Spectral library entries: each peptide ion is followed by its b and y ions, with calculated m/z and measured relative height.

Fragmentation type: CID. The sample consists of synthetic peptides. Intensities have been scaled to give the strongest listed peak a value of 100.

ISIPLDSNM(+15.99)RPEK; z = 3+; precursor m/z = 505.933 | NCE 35
601.795;100.0 <y10++>
701.853;24.4 <y12++>
658.337;20.3 <y11++>
439.213;8.9 <y7++>
201.123;3.0 <b2+>
314.207;1.1 <b3+>
553.269;0.9 <y9++>
496.727;0.6 <y8++>
572.295;0.5 <b10++>
639.371;0.3 <b6+>
877.420;0.3 <y7+>
373.208;0.2 <y3+>
685.343;0.2 <b12++>
529.309;0.1 <y4+>
676.345;0.1 <y5+>
187.108;0.1 <y3++>
276.155;0.1 <y2+>
524.344;0.1 <b5+>
992.447;0.1 <y8+>
840.446;0.1 <b8+>
790.388;0.1 <y6+>
411.260;0.1 <b4+>
726.403;0.1 <b7+>

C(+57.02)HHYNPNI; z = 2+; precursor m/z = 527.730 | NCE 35
462.182;100.0 <b7++>
712.262;38.1 <b5+>
343.198;28.9 <y3+>
598.219;7.3 <b4+>
457.241;5.6 <y4+>
435.156;3.5 <b3+>
405.161;2.9 <b6++>
298.097;2.9 <b2+>
923.358;2.4 <b7+>
757.363;2.3 <y6+>
246.145;1.9 <y2+>
356.635;1.5 <b5++>
809.315;1.5 <b6+>
620.304;1.5 <y5+>
379.185;0.3 <y6++>
894.422;0.1 <y7+>

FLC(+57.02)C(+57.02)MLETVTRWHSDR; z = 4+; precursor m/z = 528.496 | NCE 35
617.608;100.0 <y14+++>
510.921;43.3 <y12+++>
579.294;36.6 <y9++>
643.815;31.6 <y10++>
479.236;17.5 <y7++>
700.316;15.9 <y5+>
700.357;15.9 <y11++>
514.237;13.5 <y4+>
564.264;12.9 <y13+++>
712.262;12.5 <b5+>
467.241;9.2 <y11+++>
386.532;7.6 <y9+++>
429.546;7.0 <y10+++>
655.303;6.8 <y15+++>
261.160;6.7 <b2+>
581.221;6.5 <b4+>
825.346;5.2 <b6+>
175.119;4.4 <y1+>
765.878;3.9 <y12++>
421.190;3.6 <b3+>
428.712;3.6 <y6++>
646.288;2.5 <b15+++>
954.388;2.1 <b7+>
706.330;2.0 <b11++>
845.893;1.9 <y13++>
234.110;1.8 <y5+++>
352.849;1.7 <y8+++>
377.178;1.5 <y3+>
578.935;1.5 <b13+++>
911.415;1.4 <b14++>
957.465;1.1 <y7+>
607.946;1.0 <b14+++>
350.662;0.9 <y5++>
286.144;0.6 <y6+++>
856.417;0.6 <y6+>
1055.436;0.4 <b8+>
290.146;0.4 <y2+>
257.622;0.3 <y4++>
1056.533;0.2 <y8+>
189.093;0.2 <y3++>
799.370;0.2 <b12++>
172.084;0.2 <y4+++>
1157.581;0.1 <y9+>
528.770;0.1 <y8++>
982.450;0.1 <y15++>

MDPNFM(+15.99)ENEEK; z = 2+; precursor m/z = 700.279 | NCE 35
577.245;100.0 <y9++>
1153.483;4.6 <y9+>
634.759;4.1 <y10++>
795.319;3.1 <y6+>
942.387;2.7 <y7+>
605.239;1.9 <b5+>
648.284;1.7 <y5+>
519.241;1.4 <y4+>
752.274;1.1 <b6+>
1124.402;0.9 <b9+>
247.075;0.9 <b2+>
1056.430;0.9 <y8+>
276.155;0.9 <y2+>
1253.445;0.7 <b10+>
881.317;0.7 <b7+>
458.170;0.6 <b4+>
995.360;0.5 <b8+>
1268.510;0.4 <y10+>
405.198;0.3 <y3+>
528.719;0.2 <y8++>
344.127;0.2 <b3+>
398.163;0.1 <y6++>

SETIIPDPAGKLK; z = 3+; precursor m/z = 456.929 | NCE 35
576.853;100.0 <y11++>
445.313;31.3 <y4+>
307.205;24.7 <y6++>
526.329;22.4 <y10++>
413.245;17.2 <y8++>
217.082;13.7 <b2+>
469.787;10.4 <y9++>
613.403;4.1 <y6+>
318.130;2.6 <b3+>
825.483;2.3 <y8+>
544.298;2.1 <b5+>
516.350;1.7 <y5+>
431.214;1.6 <b4+>
641.350;1.0 <b6+>
641.374;1.0 <y12++>
611.838;0.7 <b12++>
756.377;0.6 <b7+>
728.430;0.4 <y7+>
555.295;0.3 <b11++>
147.113;0.3 <y1+>
938.567;0.2 <y9+>
388.292;0.2 <y3+>
260.197;0.2 <y2+>
364.719;0.1 <y7++>
258.679;0.1 <y5++>
223.160;0.1 <y4++>
853.430;0.1 <b8+>
981.489;0.1 <b10+>
1051.651;0.1 <y10+>

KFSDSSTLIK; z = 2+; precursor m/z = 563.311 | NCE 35
997.520;100.0 <y9+>
850.452;69.5 <y8+>
979.509;30.0 <b9+>
648.393;27.1 <y6+>
478.230;17.4 <b4+>
866.425;16.8 <b8+>
763.420;9.0 <y7+>
276.171;6.5 <b2+>
260.197;5.7 <y2+>
499.264;3.5 <y9++>
753.341;3.3 <b7+>
363.203;3.2 <b3+>
474.329;2.1 <y4+>
373.281;2.1 <y3+>
652.294;1.6 <b6+>
490.258;1.5 <b9++>
433.716;1.4 <b8++>
377.174;0.7 <b7++>
425.729;0.5 <y8++>
283.134;0.3 <b5++>

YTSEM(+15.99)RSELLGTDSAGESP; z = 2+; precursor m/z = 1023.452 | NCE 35
1226.572;100.0 <b10+>
820.332;47.1 <y9+>
1113.488;39.3 <b9+>
933.416;30.5 <y10+>
891.397;29.2 <y17++>
1000.404;18.7 <b8+>
1384.641;17.6 <b12+>
1499.668;16.5 <b13+>
1657.737;13.9 <b15+>
547.236;11.6 <y6+>
763.310;10.4 <y8+>
784.329;10.4 <b6+>
871.361;9.9 <b7+>
1283.594;9.9 <b11+>
1046.500;8.6 <y11+>
1843.801;8.3 <b17+>
829.372;8.2 <b15++>
662.263;7.9 <y7+>
941.920;7.4 <y18++>
460.204;6.6 <y5+>
857.883;5.4 <b16++>
1586.700;5.1 <b14+>
389.167;4.3 <y4+>
847.881;3.2 <y16++>
783.359;3.2 <y15++>
642.300;2.8 <b11++>
692.824;2.6 <b12++>
1714.759;2.4 <b16+>
628.228;2.4 <b5+>
1418.676;1.6 <y14+>
557.248;1.5 <b9++>
750.338;1.3 <b13++>
1262.575;1.1 <y13+>
1175.543;1.1 <y12+>
709.842;1.0 <y14++>
793.854;0.7 <b14++>
352.150;0.5 <b3+>
1694.754;0.3 <y16+>

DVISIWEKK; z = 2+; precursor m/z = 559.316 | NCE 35
452.269;100.0 <y7++>
790.446;100.0 <y6+>
903.530;49.6 <y7+>
590.330;38.8 <y4+>
501.803;32.2 <y8++>
215.103;26.0 <b2+>
703.414;22.9 <y5+>
275.208;13.6 <y2+>
328.187;10.2 <b3+>
395.727;7.9 <y6++>
415.219;7.8 <b4+>
528.303;7.8 <b5+>
404.250;7.3 <y3+>
843.425;6.9 <b7+>
714.382;4.6 <b6+>
971.520;4.1 <b8+>
352.211;2.6 <y5++>
486.263;1.3 <b8++>
1002.598;0.1 <y8+>

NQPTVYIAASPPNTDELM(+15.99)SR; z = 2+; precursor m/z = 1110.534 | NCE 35
1175.536;100.0 <y10+>
1045.531;38.9 <b10+>
1262.568;31.3 <y11+>
1404.642;13.8 <y13+>
1333.605;13.6 <y12+>
989.483;13.1 <y18++>
958.499;12.5 <b9+>
1078.483;6.6 <y9+>
1680.790;5.8 <y15+>
887.462;5.7 <b8+>
816.425;5.7 <b7+>
1517.726;5.0 <y14+>
981.431;2.3 <y8+>
522.270;2.0 <y4+>
703.341;2.0 <b6+>
651.313;1.9 <y5+>
766.340;1.4 <y6+>
540.278;1.2 <b5+>
867.388;0.9 <y7+>
1977.959;0.9 <y18+>
409.186;0.8 <y3+>
1053.512;0.7 <y19++>
1958.916;0.5 <b18+>
1811.881;0.5 <b17+>
1454.727;0.5 <b14+>
1779.858;0.5 <y16+>
759.367;0.4 <y14++>
1353.680;0.4 <b13+>
1569.754;0.4 <b15+>
1698.797;0.4 <b16+>
890.433;0.3 <y16++>
1142.584;0.3 <b11+>
588.272;0.2 <y10++>
441.209;0.2 <b4+>
667.306;0.2 <y12++>
1239.637;0.1 <b12+>
1880.906;0.1 <y17+>
340.162;0.1 <b3+>

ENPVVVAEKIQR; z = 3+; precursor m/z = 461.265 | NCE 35
422.256;100.0 <y7++>
569.851;50.9 <y10++>
471.790;36.7 <y8++>
521.324;28.8 <y9++>
372.722;20.8 <y6++>
244.093;4.8 <b2+>
440.214;2.8 <b4+>
416.262;2.8 <y3+>
175.119;1.8 <y1+>
544.357;1.7 <y4+>
303.178;1.6 <y2+>
337.203;1.4 <y5++>
626.872;1.4 <y11++>
604.338;1.0 <b11++>
539.282;0.8 <b5+>
709.388;0.7 <b7+>
744.436;0.6 <y6+>
638.351;0.6 <b6+>
341.146;0.5 <b3+>
673.399;0.5 <y5+>
208.634;0.3 <y3++>
152.092;0.1 <y2++>
838.430;0.1 <b8+>
843.505;0.1 <y7+>
942.573;0.1 <y8+>

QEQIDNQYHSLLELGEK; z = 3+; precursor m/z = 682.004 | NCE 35
773.381;100.0 <y13++>
715.867;47.1 <y12++>
829.923;41.4 <y14++>
893.952;22.2 <y15++>
888.504;11.2 <y8+>
513.285;10.4 <y9++>
594.817;10.3 <y10++>
446.261;9.0 <y4+>
688.388;6.0 <y6+>
658.846;5.9 <y11++>
1025.563;5.4 <y9+>
575.304;3.9 <y5+>
856.380;3.9 <b7+>
856.418;3.9 <b14++>
801.472;3.7 <y7+>
949.450;3.3 <b16++>
258.108;2.7 <b2+>
333.177;2.1 <y3+>
614.278;2.1 <b5+>
958.473;2.0 <y16++>
1188.626;1.3 <y10+>
799.876;1.0 <b13++>
622.271;1.0 <b10++>
499.251;0.9 <b4+>
386.167;0.8 <b3+>
344.697;0.6 <y6++>
276.155;0.5 <y2+>
728.321;0.4 <b6+>
735.355;0.4 <b12++>
288.155;0.2 <y5++>
1545.754;0.1 <y13+>
401.239;0.1 <y7++>
1316.684;0.1 <y11+>
1430.727;0.1 <y12+>
1156.502;0.1 <b9+>
1019.443;0.1 <b8+>
1469.702;0.1 <b12+>

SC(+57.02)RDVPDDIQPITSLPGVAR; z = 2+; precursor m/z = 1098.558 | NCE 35
1251.742;100.0 <y12+>
945.373;84.0 <b8+>
1366.769;53.9 <y13+>
830.346;43.9 <b7+>
1578.849;16.4 <y15+>
1677.917;15.9 <y16+>
519.198;13.8 <b4+>
1010.599;13.7 <y10+>
1186.516;8.7 <b10+>
1697.816;7.0 <b15+>
1058.457;6.9 <b9+>
618.266;6.2 <b5+>
1283.568;6.2 <b11+>
499.299;5.9 <y5+>
612.383;5.7 <y6+>
1011.502;5.3 <b19++>
800.462;5.1 <y8+>
698.830;4.4 <b12++>
749.354;3.7 <b13++>
1792.944;3.7 <y17+>
1138.658;3.4 <y11+>
404.171;3.1 <b3+>
1481.796;2.6 <y14+>
913.547;2.5 <y9+>
699.415;2.4 <y7+>
975.026;1.9 <y18++>
715.319;1.6 <b6+>
1396.653;1.3 <b12+>
839.462;1.2 <y16++>
642.288;1.1 <b11++>
626.375;1.0 <y12++>
926.449;0.9 <b17++>
849.412;0.9 <b15++>
741.402;0.7 <y14++>
1950.959;0.3 <b18+>
897.938;0.2 <b16++>
1851.891;0.2 <b17+>

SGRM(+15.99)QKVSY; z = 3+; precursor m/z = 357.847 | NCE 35
445.729;100.0 <b8++>
182.081;30.6 <y1+>
492.750;20.8 <y8++>
352.679;17.9 <b6++>
402.213;14.0 <b7++>
464.239;12.0 <y7++>
269.113;10.7 <y2+>
496.277;4.0 <y4+>
576.256;3.2 <b5+>
288.632;2.4 <b5++>
368.182;2.4 <y3+>
224.602;2.0 <b4++>
301.162;1.8 <b3+>
145.061;1.6 <b2+>
386.189;1.2 <y6++>
624.335;0.8 <y5+>
704.351;0.6 <b6+>
448.197;0.6 <b4+>
151.085;0.1 <b3++>